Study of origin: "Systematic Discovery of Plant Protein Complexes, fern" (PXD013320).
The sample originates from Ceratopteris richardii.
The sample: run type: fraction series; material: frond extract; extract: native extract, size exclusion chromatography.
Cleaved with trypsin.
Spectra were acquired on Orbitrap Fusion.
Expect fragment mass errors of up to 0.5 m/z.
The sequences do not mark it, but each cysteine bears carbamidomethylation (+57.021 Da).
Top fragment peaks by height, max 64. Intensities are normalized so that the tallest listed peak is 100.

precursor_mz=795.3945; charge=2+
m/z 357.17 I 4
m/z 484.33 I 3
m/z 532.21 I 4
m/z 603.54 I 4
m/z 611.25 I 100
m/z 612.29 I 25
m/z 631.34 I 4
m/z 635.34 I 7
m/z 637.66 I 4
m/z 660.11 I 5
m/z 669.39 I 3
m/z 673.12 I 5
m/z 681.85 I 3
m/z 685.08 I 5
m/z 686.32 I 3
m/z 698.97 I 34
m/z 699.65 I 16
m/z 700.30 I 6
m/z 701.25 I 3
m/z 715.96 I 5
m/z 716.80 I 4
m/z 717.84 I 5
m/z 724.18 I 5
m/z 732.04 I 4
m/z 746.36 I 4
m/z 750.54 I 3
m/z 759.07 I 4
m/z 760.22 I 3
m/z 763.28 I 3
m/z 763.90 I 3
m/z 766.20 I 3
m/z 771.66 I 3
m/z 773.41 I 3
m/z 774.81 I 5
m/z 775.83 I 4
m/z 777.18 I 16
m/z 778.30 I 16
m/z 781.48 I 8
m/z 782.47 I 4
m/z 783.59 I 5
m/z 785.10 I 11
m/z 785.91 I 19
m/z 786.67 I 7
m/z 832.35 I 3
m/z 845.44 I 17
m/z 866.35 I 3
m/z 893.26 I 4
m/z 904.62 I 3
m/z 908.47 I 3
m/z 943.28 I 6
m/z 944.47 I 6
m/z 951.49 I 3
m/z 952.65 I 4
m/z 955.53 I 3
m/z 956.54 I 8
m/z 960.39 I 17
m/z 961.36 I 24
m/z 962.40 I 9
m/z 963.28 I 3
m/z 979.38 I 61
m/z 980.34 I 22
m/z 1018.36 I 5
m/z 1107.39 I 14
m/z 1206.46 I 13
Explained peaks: 611.25 (y5); 781.48 (y7 +GL); 955.53 (y9 +SS); 635.34 (b6); 866.35 (b9 +SSG); 979.38 (b10 +L); 961.36 (b10-18); 612.29 (y5 isotope); 782.47 (y7 isotope); 962.40 (b10-18 isotope); 980.34 (b10 isotope)
Candidates, best first:
1) AFTADESSGLPPEIR (prob. 0.90)
Modifications: none | Explained intensity: 43% | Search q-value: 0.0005 | Protein: isoamylase (KP509_09G069700, A0A8T2U800) | Observed mass: 1588.774 Da | Stretches of unproven order: A1-E6, P11-R15